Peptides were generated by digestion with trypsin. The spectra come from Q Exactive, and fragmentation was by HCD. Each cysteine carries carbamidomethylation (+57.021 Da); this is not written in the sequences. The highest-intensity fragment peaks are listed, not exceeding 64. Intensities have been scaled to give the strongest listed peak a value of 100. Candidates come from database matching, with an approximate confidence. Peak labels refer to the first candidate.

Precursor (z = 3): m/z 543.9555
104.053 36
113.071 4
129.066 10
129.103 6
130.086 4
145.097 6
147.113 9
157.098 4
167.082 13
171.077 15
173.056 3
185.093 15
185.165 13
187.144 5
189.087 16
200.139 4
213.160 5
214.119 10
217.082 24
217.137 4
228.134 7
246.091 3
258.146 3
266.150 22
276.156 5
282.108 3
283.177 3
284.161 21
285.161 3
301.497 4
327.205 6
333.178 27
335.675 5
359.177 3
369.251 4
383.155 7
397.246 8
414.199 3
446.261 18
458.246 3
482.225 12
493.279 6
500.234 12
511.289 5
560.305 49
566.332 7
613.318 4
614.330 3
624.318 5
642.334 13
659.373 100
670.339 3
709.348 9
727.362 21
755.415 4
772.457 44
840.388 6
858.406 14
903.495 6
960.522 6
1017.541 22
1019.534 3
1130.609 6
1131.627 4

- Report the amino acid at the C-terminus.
  Lysine, K.

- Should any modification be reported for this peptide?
  Nope.

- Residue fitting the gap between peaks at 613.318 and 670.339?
  gap=57.021; residue=glycine (G); residue mass=57.021

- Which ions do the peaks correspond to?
  147.113	y1 +K
276.156	y2 +E
333.178	y3 +G
446.261	y4 +I
560.305	y5 +N
659.373	y6 +V
772.457	y7 +I
903.495	y8 +M
960.522	y9 +G
1017.541	y10 +G
217.082	b2 +TD
500.234	b5 +PSV
613.318	b6 +L
670.339	b7 +G
727.362	b8 +G
858.406	b9 +M
129.103	y1-H2O
130.086	y1-NH3
258.146	y2-H2O
383.155	b4-H2O
482.225	b5-H2O
709.348	b8-H2O
840.388	b9-H2O
189.087	a2
157.098	int. PS-CO
167.082	int. PS-H2O
185.093	int. PS
185.165	int. VL-CO
200.139	int. NI-CO
213.160	int. VL
214.119	int. VN
228.134	int. NI
246.091	int. GGM
266.150	int. PSV-H2O
284.161	int. PSV
327.205	int. IVN
359.177	int. LGGM
397.246	int. PSVL
414.199	int. NIGE
458.246	int. MIVN
511.289	int. PSVLGG
104.053	imm M

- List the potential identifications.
  1. TDPSVLGGMIVNIGEK [0.99]

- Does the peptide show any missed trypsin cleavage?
  No site was missed.

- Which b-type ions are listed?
  b2, b5, b6, b7, b8 and b9.

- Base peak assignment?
  Ion: y6. m/z: 659.373. Corresponds to the last 6 residues (VNIGEK), charge 1+.